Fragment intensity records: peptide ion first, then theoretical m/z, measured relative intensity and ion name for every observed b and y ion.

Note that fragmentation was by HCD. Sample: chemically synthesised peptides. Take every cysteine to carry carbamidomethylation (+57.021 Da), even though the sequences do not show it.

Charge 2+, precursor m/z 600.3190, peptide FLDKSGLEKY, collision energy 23
m/z 182.08 intensiteit 23 <y1>
m/z 261.16 intensiteit 50 <b2>
m/z 310.18 intensiteit 38 <y2>
m/z 376.19 intensiteit 22 <b3>
m/z 412.73 intensiteit 6 <y7^2>
m/z 439.22 intensiteit 9 <y3>
m/z 470.24 intensiteit 29 <y8^2>
m/z 504.28 intensiteit 9 <b4>
m/z 509.78 intensiteit 100 <b9^2>
m/z 526.78 intensiteit 28 <y9^2>
m/z 591.31 intensiteit 75 <b5>
m/z 609.32 intensiteit 11 <y5>
m/z 648.34 intensiteit 3 <b6>
m/z 696.36 intensiteit 30 <y6>
m/z 761.42 intensiteit 21 <b7>
m/z 824.45 intensiteit 20 <y7>
m/z 890.46 intensiteit 84 <b8>
m/z 939.48 intensiteit 84 <y8>
m/z 1018.56 intensiteit 17 <b9>
m/z 1052.56 intensiteit 9 <y9>

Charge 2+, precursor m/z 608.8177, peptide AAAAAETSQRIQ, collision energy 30
m/z 143.08 intensiteit 46 <b2>
m/z 147.08 intensiteit 35 <y1>
m/z 214.12 intensiteit 100 <b3>
m/z 260.16 intensiteit 11 <y2>
m/z 285.16 intensiteit 64 <b4>
m/z 356.19 intensiteit 20 <b5>
m/z 416.26 intensiteit 16 <y3>
m/z 466.74 intensiteit 3 <y8^2>
m/z 479.24 intensiteit 8 <b10^2>
m/z 485.24 intensiteit 9 <b6>
m/z 535.78 intensiteit 2 <b11^2>
m/z 537.78 intensiteit 4 <y10^2>
m/z 544.32 intensiteit 17 <y4>
m/z 586.28 intensiteit 4 <b7>
m/z 631.35 intensiteit 48 <y5>
m/z 673.32 intensiteit 5 <b8>
m/z 732.40 intensiteit 86 <y6>
m/z 861.44 intensiteit 91 <y7>
m/z 932.48 intensiteit 93 <y8>
m/z 957.47 intensiteit 13 <b10>
m/z 1003.52 intensiteit 33 <y9>
m/z 1070.56 intensiteit 9 <b11>
m/z 1074.55 intensiteit 13 <y10>

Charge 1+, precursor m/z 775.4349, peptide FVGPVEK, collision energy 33
m/z 147.11 intensiteit 4 <y1>
m/z 247.14 intensiteit 5 <b2>
m/z 276.16 intensiteit 32 <y2>
m/z 304.17 intensiteit 9 <b3>
m/z 375.22 intensiteit 4 <y3>
m/z 401.22 intensiteit 8 <b4>
m/z 472.28 intensiteit 49 <y4>
m/z 500.29 intensiteit 9 <b5>
m/z 529.30 intensiteit 100 <y5>
m/z 628.37 intensiteit 13 <y6>
m/z 629.33 intensiteit 7 <b6>

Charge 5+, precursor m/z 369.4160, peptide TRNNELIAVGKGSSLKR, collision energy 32
m/z 175.12 intensiteit 33 <y1>
m/z 243.62 intensiteit 3 <b4^2>
m/z 252.17 intensiteit 2 <y4^2>
m/z 258.16 intensiteit 11 <b2>
m/z 278.17 intensiteit 4 <y8^3>
m/z 295.68 intensiteit 2 <y5^2>
m/z 303.21 intensiteit 7 <y2>
m/z 308.15 intensiteit 5 <b5^2>
m/z 311.19 intensiteit 7 <y9^3>
m/z 324.20 intensiteit 7 <y6^2>
m/z 334.87 intensiteit 15 <y10^3>
m/z 372.20 intensiteit 20 <b3>
m/z 372.57 intensiteit 5 <y11^3>
m/z 388.24 intensiteit 22 <y7^2>
m/z 416.30 intensiteit 4 <y3>
m/z 416.75 intensiteit 100 <y8^2>
m/z 453.28 intensiteit 2 <y13^3>
m/z 466.29 intensiteit 56 <y9^2>
m/z 486.24 intensiteit 44 <b4>
m/z 501.81 intensiteit 92 <y10^2>
m/z 503.33 intensiteit 9 <y4>
m/z 558.35 intensiteit 11 <y11^2>
m/z 590.36 intensiteit 11 <y5>
m/z 615.28 intensiteit 18 <b5>
m/z 647.38 intensiteit 74 <y6>
m/z 728.37 intensiteit 2 <b6>
m/z 775.48 intensiteit 4 <y7>
m/z 832.50 intensiteit 28 <y8>
m/z 931.57 intensiteit 2 <y9>

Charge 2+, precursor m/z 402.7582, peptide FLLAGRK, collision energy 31
m/z 147.11 intensiteit 4 <y1>
m/z 261.16 intensiteit 24 <b2>
m/z 272.68 intensiteit 9 <y5^2>
m/z 329.22 intensiteit 6 <y6^2>
m/z 360.24 intensiteit 9 <y3>
m/z 374.24 intensiteit 2 <b3>
m/z 431.27 intensiteit 42 <y4>
m/z 544.36 intensiteit 100 <y5>
m/z 657.44 intensiteit 13 <y6>

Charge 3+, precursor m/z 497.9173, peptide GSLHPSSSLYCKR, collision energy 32
m/z 145.06 intensiteit 3 <b2>
m/z 175.12 intensiteit 20 <y1>
m/z 232.13 intensiteit 5 <y3^2>
m/z 303.21 intensiteit 10 <y2>
m/z 313.66 intensiteit 22 <y4^2>
m/z 370.20 intensiteit 7 <y5^2>
m/z 395.20 intensiteit 27 <b4>
m/z 413.72 intensiteit 5 <y6^2>
m/z 457.23 intensiteit 9 <y7^2>
m/z 463.24 intensiteit 56 <y3>
m/z 492.26 intensiteit 9 <b5>
m/z 500.75 intensiteit 11 <y8^2>
m/z 549.27 intensiteit 100 <y9^2>
m/z 579.29 intensiteit 3 <b6>
m/z 617.80 intensiteit 15 <y10^2>
m/z 626.31 intensiteit 94 <y4>
m/z 666.32 intensiteit 5 <b7>
m/z 739.39 intensiteit 15 <y5>
m/z 753.35 intensiteit 24 <b8>
m/z 826.42 intensiteit 11 <y6>
m/z 866.44 intensiteit 12 <b9>
m/z 913.46 intensiteit 17 <y7>
m/z 1000.49 intensiteit 26 <y8>
m/z 1029.50 intensiteit 2 <b10>
m/z 1097.54 intensiteit 12 <y9>

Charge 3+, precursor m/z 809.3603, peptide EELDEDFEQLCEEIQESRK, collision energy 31
m/z 147.11 intensiteit 4 <y1>
m/z 259.09 intensiteit 100 <b2>
m/z 303.21 intensiteit 8 <y2>
m/z 324.18 intensiteit 3 <y5^2>
m/z 372.18 intensiteit 7 <b3>
m/z 380.72 intensiteit 4 <y6^2>
m/z 390.25 intensiteit 35 <y3>
m/z 445.24 intensiteit 3 <y7^2>
m/z 487.20 intensiteit 6 <b4>
m/z 509.76 intensiteit 6 <y8^2>
m/z 519.29 intensiteit 34 <y4>
m/z 589.78 intensiteit 26 <y9^2>
m/z 616.25 intensiteit 4 <b5>
m/z 646.32 intensiteit 33 <y10^2>
m/z 647.35 intensiteit 59 <y5>
m/z 710.35 intensiteit 36 <y11^2>
m/z 731.27 intensiteit 5 <b6>
m/z 760.43 intensiteit 32 <y6>
m/z 774.87 intensiteit 51 <y12^2>
m/z 848.40 intensiteit 80 <y13^2>
m/z 878.34 intensiteit 5 <b7>
m/z 889.47 intensiteit 33 <y7>
m/z 905.92 intensiteit 86 <y14^2>
m/z 970.44 intensiteit 62 <y15^2>
m/z 1018.52 intensiteit 34 <y8>
m/z 1027.95 intensiteit 95 <y16^2>
m/z 1084.49 intensiteit 56 <y17^2>
m/z 1140.48 intensiteit 1 <b18^2>
m/z 1149.02 intensiteit 1 <y18^2>
m/z 1178.55 intensiteit 65 <y9>
m/z 1291.63 intensiteit 34 <y10>
m/z 1419.69 intensiteit 12 <y11>
m/z 1548.73 intensiteit 6 <y12>

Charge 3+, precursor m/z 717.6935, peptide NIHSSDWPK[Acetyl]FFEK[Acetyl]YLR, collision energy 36
m/z 175.12 intensiteit 27 <y1>
m/z 228.13 intensiteit 2 <b2>
m/z 288.20 intensiteit 12 <y2>
m/z 365.19 intensiteit 27 <b3>
m/z 449.25 intensiteit 1 <y6^2>
m/z 451.27 intensiteit 19 <y3>
m/z 452.23 intensiteit 12 <b4>
m/z 539.26 intensiteit 2 <b5>
m/z 621.37 intensiteit 37 <y4>
m/z 654.28 intensiteit 51 <b6>
m/z 656.36 intensiteit 9 <y9^2>
m/z 750.41 intensiteit 44 <y5>
m/z 840.36 intensiteit 46 <b7>
m/z 897.48 intensiteit 79 <y6>
m/z 937.42 intensiteit 5 <b8>
m/z 1044.55 intensiteit 100 <y7>
m/z 1107.52 intensiteit 6 <b9>
m/z 1214.66 intensiteit 24 <y8>
m/z 1311.71 intensiteit 9 <y9>

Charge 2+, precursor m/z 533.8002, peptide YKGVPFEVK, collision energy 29
m/z 147.11 intensiteit 21 <y1>
m/z 246.18 intensiteit 14 <y2>
m/z 292.17 intensiteit 18 <b2>
m/z 349.19 intensiteit 2 <b3>
m/z 359.71 intensiteit 12 <y6^2>
m/z 375.22 intensiteit 4 <y3>
m/z 448.26 intensiteit 7 <b4>
m/z 452.27 intensiteit 25 <y8^2>
m/z 619.34 intensiteit 56 <y5>
m/z 692.38 intensiteit 3 <b6>
m/z 718.41 intensiteit 45 <y6>
m/z 775.43 intensiteit 100 <y7>
m/z 821.42 intensiteit 8 <b7>
m/z 903.53 intensiteit 7 <y8>
m/z 920.49 intensiteit 4 <b8>

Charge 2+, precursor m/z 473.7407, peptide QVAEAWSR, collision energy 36
m/z 175.12 intensiteit 34 <y1>
m/z 228.13 intensiteit 9 <b2>
m/z 260.14 intensiteit 3 <y4^2>
m/z 262.15 intensiteit 16 <y2>
m/z 448.23 intensiteit 27 <y3>
m/z 519.27 intensiteit 63 <y4>
m/z 648.31 intensiteit 32 <y5>
m/z 719.35 intensiteit 100 <y6>
m/z 818.42 intensiteit 8 <y7>

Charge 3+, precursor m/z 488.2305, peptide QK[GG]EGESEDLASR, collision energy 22
m/z 223.64 intensiteit 9 <y4^2>
m/z 262.15 intensiteit 24 <y2>
m/z 281.15 intensiteit 6 <y5^2>
m/z 333.19 intensiteit 87 <y3>
m/z 343.66 intensiteit 4 <b5^2>
m/z 345.67 intensiteit 4 <y6^2>
m/z 387.17 intensiteit 6 <b6^2>
m/z 389.19 intensiteit 13 <y7^2>
m/z 446.27 intensiteit 46 <y4>
m/z 451.70 intensiteit 11 <b7^2>
m/z 482.22 intensiteit 28 <y9^2>
m/z 509.21 intensiteit 30 <b8^2>
m/z 561.30 intensiteit 100 <y5>
m/z 565.75 intensiteit 10 <b9^2>
m/z 686.31 intensiteit 15 <b5>
m/z 690.34 intensiteit 16 <y6>
m/z 773.34 intensiteit 10 <b6>
m/z 777.37 intensiteit 13 <y7>
m/z 902.39 intensiteit 4 <b7>
m/z 1017.41 intensiteit 20 <b8>

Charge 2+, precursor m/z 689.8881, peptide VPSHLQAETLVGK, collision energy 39
m/z 147.11 intensiteit 34 <y1>
m/z 197.13 intensiteit 15 <b2>
m/z 204.13 intensiteit 100 <y2>
m/z 284.16 intensiteit 4 <b3>
m/z 303.20 intensiteit 35 <y3>
m/z 416.29 intensiteit 8 <y4>
m/z 421.22 intensiteit 17 <b4>
m/z 431.72 intensiteit 3 <b8^2>
m/z 482.25 intensiteit 3 <b9^2>
m/z 534.30 intensiteit 19 <b5>
m/z 548.31 intensiteit 11 <y10^2>
m/z 640.35 intensiteit 8 <y12^2>
m/z 646.38 intensiteit 4 <y6>
m/z 662.36 intensiteit 22 <b6>
m/z 717.41 intensiteit 8 <y7>
m/z 733.40 intensiteit 12 <b7>
m/z 845.47 intensiteit 9 <y8>
m/z 862.44 intensiteit 22 <b8>
m/z 958.56 intensiteit 12 <y9>
m/z 963.49 intensiteit 20 <b9>
m/z 1076.57 intensiteit 10 <b10>